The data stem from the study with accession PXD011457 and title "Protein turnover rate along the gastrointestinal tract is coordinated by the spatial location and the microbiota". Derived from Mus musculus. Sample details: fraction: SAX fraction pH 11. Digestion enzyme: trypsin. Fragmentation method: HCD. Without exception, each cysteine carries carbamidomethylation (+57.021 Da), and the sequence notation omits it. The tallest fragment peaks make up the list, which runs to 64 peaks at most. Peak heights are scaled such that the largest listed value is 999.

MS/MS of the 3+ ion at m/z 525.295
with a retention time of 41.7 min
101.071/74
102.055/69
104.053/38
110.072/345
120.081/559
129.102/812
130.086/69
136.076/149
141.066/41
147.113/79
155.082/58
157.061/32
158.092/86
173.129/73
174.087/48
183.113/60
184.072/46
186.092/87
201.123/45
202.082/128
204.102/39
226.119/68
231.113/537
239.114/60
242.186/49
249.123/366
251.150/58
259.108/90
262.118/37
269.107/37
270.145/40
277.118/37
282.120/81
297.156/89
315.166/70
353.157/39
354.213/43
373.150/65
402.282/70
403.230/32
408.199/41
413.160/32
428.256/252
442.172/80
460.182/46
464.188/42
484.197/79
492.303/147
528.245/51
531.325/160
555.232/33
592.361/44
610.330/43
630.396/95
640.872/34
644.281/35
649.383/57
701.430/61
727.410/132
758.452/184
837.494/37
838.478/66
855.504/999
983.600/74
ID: EFNSIKPGAVERVK (confidence 0.99)
Elemental formula: C70H116N20O21 | Monoisotopic mass: 1572.8624 Da | Intensity explained: 70% | Cleavages seen: 10 of 13 | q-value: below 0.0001 | Species: Mus musculus | Measured neutral mass: 1572.863 Da | Stretches of unproven order: E1-F2, S4-I5, R12-V13
Peak annotations: 102.06: a1; 120.08: immonium F; 129.10: y1-18; 130.09: y1-17; 147.11: y1; 155.08: int(PG); 173.13: int(SI-28); 174.09: int(NS-28); 183.11: int(SI-18); 184.07: int(NS-18); 201.12: int(SI); 202.08: int(NS); 226.12: int(PGA); 242.19: int(IK); 249.12: a2; 259.11: b2-18; 262.12: int(FN); 277.12: b2; 297.16: int(NSI-18); 315.17: int(NSI); 354.21: int(KPGA); 373.15: b3-18; 402.28: y3; 428.26: y8^2; 460.18: b4-18; 492.30: y9^2; 531.33: y4; 592.36: y11^2; 610.33: int(PGAVER); 630.40: y5; 640.87: y12-17^2; 649.38: y12^2; 701.43: y6; 758.45: y7; 837.49: y8-18; 838.48: y8-17; 855.50: y8; 983.60: y9